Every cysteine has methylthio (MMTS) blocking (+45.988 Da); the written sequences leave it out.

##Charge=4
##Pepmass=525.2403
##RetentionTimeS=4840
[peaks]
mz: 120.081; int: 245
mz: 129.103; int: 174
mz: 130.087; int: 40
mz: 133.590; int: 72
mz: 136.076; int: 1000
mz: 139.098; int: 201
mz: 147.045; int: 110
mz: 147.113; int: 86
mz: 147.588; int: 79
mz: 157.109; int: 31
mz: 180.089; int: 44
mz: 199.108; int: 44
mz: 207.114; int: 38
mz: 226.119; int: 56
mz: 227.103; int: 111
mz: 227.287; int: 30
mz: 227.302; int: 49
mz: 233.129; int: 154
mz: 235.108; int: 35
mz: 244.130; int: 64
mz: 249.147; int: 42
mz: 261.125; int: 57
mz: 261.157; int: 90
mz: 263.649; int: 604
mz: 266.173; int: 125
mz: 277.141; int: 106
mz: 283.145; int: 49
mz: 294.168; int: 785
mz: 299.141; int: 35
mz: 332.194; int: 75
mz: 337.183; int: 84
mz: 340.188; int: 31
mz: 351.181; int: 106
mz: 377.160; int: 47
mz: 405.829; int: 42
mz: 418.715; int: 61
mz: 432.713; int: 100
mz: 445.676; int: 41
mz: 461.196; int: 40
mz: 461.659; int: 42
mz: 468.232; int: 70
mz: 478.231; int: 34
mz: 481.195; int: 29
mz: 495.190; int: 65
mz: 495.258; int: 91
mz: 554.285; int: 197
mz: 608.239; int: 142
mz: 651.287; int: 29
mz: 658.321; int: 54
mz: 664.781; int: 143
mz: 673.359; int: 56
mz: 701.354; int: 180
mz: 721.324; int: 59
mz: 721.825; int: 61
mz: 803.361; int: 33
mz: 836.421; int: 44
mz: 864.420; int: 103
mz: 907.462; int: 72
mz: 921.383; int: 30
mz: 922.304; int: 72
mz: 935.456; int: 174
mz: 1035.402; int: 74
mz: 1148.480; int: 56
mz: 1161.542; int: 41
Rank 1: RHPYFYAPELLYYANK + an iron(III) ion in place of three protons (+52.911 Da) (site open)
Est. probability: 0.90
Measured neutral mass: 2096.932 Da
Ions assigned: 120.081 [Imm-F] | 129.103 [y1-H2O] | 130.087 [y1-NH3] | 136.076 [Imm-Y] | 147.113 [y1] | 147.588 [b2²⁺] | 207.114 [int YA-CO] | 233.129 [int PY-CO] | 235.108 [int YA] | 244.130 [y2-NH3] | 261.125 [int PY] | 261.157 [y2] | 266.173 [a2] | 277.141 [b2-NH3] | 294.168 [b2] | 332.194 [y3] | 351.181 [b5²⁺] | 432.713 [b6²⁺] | 468.232 [b7²⁺] | 478.231 [y4-NH3] | 495.258 [y4] | 554.285 [b4] | 651.287 [b15³⁺] | 658.321 [y5] | 673.359 [a5] | 701.354 [b5] | 836.421 [a6] | 864.420 [b6] | 907.462 [a7] | 935.456 [b7]

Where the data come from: The origin of the sample is Arabidopsis thaliana. Experimental condition: strain: Col-0; material: seedlings, 7-day-old; extract: streptavidin pull-down of biotinylated proteins, on-bead trypsin digest. The sample was digested using trypsin. The spectra come from Orbitrap Exploris 480, and fragmentation was by HCD.